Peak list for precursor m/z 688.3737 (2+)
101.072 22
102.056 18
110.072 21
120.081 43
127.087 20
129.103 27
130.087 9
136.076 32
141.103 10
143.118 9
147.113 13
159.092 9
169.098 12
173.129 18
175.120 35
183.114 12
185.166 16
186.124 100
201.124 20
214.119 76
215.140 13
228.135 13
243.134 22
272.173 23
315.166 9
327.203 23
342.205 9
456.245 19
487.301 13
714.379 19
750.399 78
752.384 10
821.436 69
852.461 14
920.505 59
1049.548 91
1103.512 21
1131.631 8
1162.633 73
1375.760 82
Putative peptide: NVIEVAPLAYMR [99%]
Mods: none
Intensity explained: 62%
Bonds covered: 6 of 11
Precursor neutral mass: 1374.733 Da
What each peak is:
immonium E	102.056
immonium Y	136.076
internal AP-CO	141.103
internal AP	169.098
y1	175.120
a2	186.124
b2	214.119
internal IE-CO	215.140
internal IE	243.134
b3	327.203
internal VIE	342.205
b4	456.245
y6	750.399
y7	821.436
y8	920.505
y9	1049.548
y10	1162.633

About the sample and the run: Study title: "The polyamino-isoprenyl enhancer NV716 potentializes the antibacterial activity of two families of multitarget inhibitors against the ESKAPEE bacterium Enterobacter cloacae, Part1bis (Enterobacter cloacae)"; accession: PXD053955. Sample organism: Enterobacter cloacae. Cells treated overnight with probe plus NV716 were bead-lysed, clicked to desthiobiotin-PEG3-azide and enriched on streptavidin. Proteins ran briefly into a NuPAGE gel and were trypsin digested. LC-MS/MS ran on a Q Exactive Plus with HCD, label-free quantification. Experimental condition: strain: ATCC 23355; material: cell lysate; extract: streptavidin enrichment of click-labelled proteins. Digestion was done with trypsin. Spectra from Q Exactive Plus. Note that fragments of known charge are reported as if singly charged.